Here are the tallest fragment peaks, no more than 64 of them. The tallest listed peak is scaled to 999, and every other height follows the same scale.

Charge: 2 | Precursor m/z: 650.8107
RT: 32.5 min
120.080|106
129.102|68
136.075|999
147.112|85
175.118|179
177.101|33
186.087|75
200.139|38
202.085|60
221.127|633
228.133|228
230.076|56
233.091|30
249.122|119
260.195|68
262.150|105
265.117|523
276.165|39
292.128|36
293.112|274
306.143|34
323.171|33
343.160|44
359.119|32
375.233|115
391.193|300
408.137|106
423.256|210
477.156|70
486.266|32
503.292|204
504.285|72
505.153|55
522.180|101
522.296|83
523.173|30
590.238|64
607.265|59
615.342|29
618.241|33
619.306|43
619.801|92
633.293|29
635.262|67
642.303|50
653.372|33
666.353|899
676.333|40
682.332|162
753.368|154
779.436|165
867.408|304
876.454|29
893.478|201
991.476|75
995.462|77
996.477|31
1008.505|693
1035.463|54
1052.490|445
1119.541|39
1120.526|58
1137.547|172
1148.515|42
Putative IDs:
#1 YEDNIYQLSR - 0.99
Modifications: none
Calculated monoisotopic mass: 1299.6095 Da
Matched intensity: 63%
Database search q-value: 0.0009
Protein match: RSD-2 domain-containing protein (rsd-2, Q9XUE3)
Neutral mass: 1299.607 Da
Ions assigned: 136.08 -> immonium Y, 175.12 -> y1, 200.14 -> internal-NI-CO, 228.13 -> internal-NI, 230.08 -> internal-DN, 262.15 -> y2, 265.12 -> a2, 292.13 -> internal-YQ, 293.11 -> b2, 343.16 -> internal-DNI, 359.12 -> internal-EDN, 375.23 -> y3, 391.19 -> internal-NIY, 408.14 -> b3, 486.27 -> y4-NH3, 503.29 -> y4, 505.15 -> b4-NH3, 522.18 -> b4, 607.27 -> a5, 618.24 -> b5-NH3, 635.26 -> b5, 666.35 -> y5, 779.44 -> y6, 876.45 -> y7-NH3, 893.48 -> y7, 991.48 -> y8-NH3, 1008.51 -> y8, 1119.54 -> y9-H2O, 1120.53 -> y9-NH3, 1137.55 -> y9

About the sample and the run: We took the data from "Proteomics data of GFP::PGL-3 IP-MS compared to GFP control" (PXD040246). The analysed material came from Caenorhabditis elegans. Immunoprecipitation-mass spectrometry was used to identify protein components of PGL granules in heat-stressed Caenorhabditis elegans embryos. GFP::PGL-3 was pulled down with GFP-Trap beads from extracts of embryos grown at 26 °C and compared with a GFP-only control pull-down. Recorded for this sample: material: embryos; treatment: heat stress (26 °C); extract: GFP-Trap immunoprecipitation. Proteins were proteolysed with trypsin. Spectra from Orbitrap Exploris 480, fragmentation method HCD.